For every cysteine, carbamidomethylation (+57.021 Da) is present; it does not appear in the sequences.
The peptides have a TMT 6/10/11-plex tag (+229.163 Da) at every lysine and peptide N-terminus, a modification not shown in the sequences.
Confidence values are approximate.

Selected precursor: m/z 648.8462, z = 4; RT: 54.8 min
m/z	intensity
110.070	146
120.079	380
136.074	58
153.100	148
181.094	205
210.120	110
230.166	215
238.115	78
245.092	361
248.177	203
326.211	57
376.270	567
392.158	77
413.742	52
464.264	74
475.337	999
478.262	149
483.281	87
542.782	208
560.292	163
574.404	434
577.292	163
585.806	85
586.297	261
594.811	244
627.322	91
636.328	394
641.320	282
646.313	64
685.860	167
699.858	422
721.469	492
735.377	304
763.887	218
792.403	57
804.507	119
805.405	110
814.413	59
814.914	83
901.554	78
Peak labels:
110.070  Imm-H
120.079  Imm-F
230.166  intact tag
245.092  internal PM(ox)
376.270  y1
392.158  internal PM(ox)F
413.742  b5(2+)
475.337  y2
478.262  b6(2+)
483.281  y6(2+)
542.782  b7(2+)
574.404  y3
577.292  b8-H2O(2+)
586.297  b8(2+)
641.320  b9-H2O(2+)
699.858  b10(2+)
721.469  y4
735.377  b11(2+)
763.887  b12(2+)
804.507  y5-CH4SO
805.405  b13-H2O(2+)
814.413  b13(2+)
814.914  b13(2+) isotope
901.554  y6-CH4SO
Peptide candidates:
1. RGHVFEESQVAGTPM(ox)FVVK	firm
Calculated mass: 2591.3936 Da
Precursor mass error: -14.6 ppm
Share of listed intensity explained: 74%
Bonds covered: 12 of 18
From protein: Elongation factor 2 (Eef2, P58252)
Location: 767-785
Order taken from the database: R1-F5, Q9-V10, P14-M15

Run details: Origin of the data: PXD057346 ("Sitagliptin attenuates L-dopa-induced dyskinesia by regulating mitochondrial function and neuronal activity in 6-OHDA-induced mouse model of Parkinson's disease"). Organism: Mus musculus. The study tests whether sitagliptin, an antidiabetic drug, reduces L-dopa-induced dyskinesia in a mouse model of Parkinson's disease made by unilateral 6-OHDA lesion. Lesioned mice received L-dopa with vehicle or with sitagliptin for 11 days, and striatal proteomes were compared by TMT 11-plex labelling with high-pH fractionation. The sample: run type: fraction series; material: striatum; mixed conditions: vehicle + L-dopa and sitagliptin + L-dopa; fraction: fraction 11. Protein digestion was performed with trypsin. Recorded with HCD fragmentation (instrument: Orbitrap Exploris 240).